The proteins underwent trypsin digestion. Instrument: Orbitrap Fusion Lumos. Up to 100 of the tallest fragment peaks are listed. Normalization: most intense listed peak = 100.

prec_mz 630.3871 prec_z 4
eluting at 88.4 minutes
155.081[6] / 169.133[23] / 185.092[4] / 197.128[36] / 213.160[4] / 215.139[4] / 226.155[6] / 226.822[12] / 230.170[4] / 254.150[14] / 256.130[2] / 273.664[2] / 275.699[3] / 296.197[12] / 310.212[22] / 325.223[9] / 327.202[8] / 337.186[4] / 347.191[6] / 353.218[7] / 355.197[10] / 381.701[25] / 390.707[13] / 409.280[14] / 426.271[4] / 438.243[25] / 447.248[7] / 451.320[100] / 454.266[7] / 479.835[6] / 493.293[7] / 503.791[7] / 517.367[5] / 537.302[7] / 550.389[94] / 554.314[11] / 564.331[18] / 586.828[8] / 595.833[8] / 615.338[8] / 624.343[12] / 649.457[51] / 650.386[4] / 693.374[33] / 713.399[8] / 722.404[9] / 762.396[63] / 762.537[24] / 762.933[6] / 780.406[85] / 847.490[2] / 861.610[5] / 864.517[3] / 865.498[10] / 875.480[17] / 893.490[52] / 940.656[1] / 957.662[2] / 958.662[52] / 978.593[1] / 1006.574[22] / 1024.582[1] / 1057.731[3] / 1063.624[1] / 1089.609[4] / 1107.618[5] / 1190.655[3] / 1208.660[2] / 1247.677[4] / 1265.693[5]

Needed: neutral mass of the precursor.
Evaluating 4 × (m/z − 1.00728) gives 2517.519 Da.

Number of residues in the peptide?
19 residues long.

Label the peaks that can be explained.
155.081 internal-GP, 169.133 internal-PV-CO, 197.128 internal-PV, 213.160 internal-VI, 215.139 internal-LT, 254.150 internal-GPV, 256.130 internal-TGP, 275.699 y2 2+, 296.197 internal-PVV, 310.212 internal-PVI, 353.218 internal-GPVV, 355.197 internal-TGPV, 409.280 internal-VPVI, 451.320 y1, 479.835 y6 2+, 493.293 b2, 550.389 y2, 564.331 b3, 649.457 y3, 693.374 b4, 762.396 b5-H2O, 762.537 y4, 780.406 b5, 861.610 y5, 865.498 a6, 875.480 b6-H2O, 893.490 b6, 958.662 y6, 1006.574 b7, 1057.731 y7, 1089.609 b8-H2O, 1107.618 b8, 1190.655 b9-H2O, 1208.660 b9, 1247.677 b10-H2O, 1265.693 b10

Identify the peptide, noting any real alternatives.
- (+304.21)-TSAESILTTGPVVPVIVVK(+304.21), probability 0.99

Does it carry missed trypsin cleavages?
No.

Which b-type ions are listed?
b2, b3, b4, b5, b6, b7, b8, b9 and b10.

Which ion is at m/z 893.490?
The ion at m/z 893.490 is b6, corresponding to the first 6 residues (TSAESI), charge 1+.